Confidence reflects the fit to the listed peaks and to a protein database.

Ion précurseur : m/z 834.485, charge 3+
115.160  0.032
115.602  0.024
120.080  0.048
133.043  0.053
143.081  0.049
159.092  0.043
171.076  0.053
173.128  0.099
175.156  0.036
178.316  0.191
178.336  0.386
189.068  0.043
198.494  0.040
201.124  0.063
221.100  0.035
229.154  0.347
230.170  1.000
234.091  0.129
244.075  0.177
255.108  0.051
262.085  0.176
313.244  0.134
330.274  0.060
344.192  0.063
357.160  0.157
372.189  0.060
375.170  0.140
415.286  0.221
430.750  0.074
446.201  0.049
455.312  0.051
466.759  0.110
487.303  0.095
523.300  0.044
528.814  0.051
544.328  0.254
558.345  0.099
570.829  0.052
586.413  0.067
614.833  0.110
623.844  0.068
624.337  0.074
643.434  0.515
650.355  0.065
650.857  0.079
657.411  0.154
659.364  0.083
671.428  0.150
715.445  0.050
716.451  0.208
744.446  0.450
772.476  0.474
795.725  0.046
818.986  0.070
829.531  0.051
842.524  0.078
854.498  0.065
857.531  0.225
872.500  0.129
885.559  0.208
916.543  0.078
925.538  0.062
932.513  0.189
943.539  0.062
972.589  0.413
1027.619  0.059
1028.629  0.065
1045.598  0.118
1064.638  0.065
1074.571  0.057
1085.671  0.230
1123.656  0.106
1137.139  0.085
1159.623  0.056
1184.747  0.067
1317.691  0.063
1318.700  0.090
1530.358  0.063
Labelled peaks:
mz,ion
133.043,a1
173.128,int IS-CO
201.124,int IS
229.154,y2
230.170,whole tag
234.091,a2
244.075,b2-H2O
262.085,b2
357.160,b3-H2O
375.170,b3
415.286,int GK[TMT6plex]
446.201,b4
466.759,b6(2+)
523.300,b7(2+)
544.328,int EGK[TMT6plex]
558.345,int AEK[TMT6plex]
586.413,y3
614.833,b10-H2O(2+)
623.844,b10(2+)
643.434,y4
650.355,b11-H2O(2+)
650.857,b11-H2O(2+) M+1
657.411,int EK[TMT6plex]LG
659.364,b11(2+)
671.428,int LAEK[TMT6plex]
772.476,y5
885.559,y6
932.513,b6
972.589,y7
1028.629,y16(2+)
1045.598,b7
1085.671,y8
1137.139,b18(2+)
1159.623,b9
1184.747,y9
1317.691,b11
1318.700,b11 M+1
Proposed peptide: C[Carbamidomethyl]TLAEK[TMT6plex]LGGSAVISLEGK[TMT6plex]PL, probability 99%
Matched intensity: 64%
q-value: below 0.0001
Protein's organism: Homo sapiens
Measured neutral mass: 2500.433 Da
Residues the ladder does not order: C1-T2, E5-K6, P19-L20

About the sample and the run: The analysed material came from Homo sapiens. Proteolytic enzyme: trypsin. Instrument used: Orbitrap Fusion Lumos. Fragmentation used: HCD.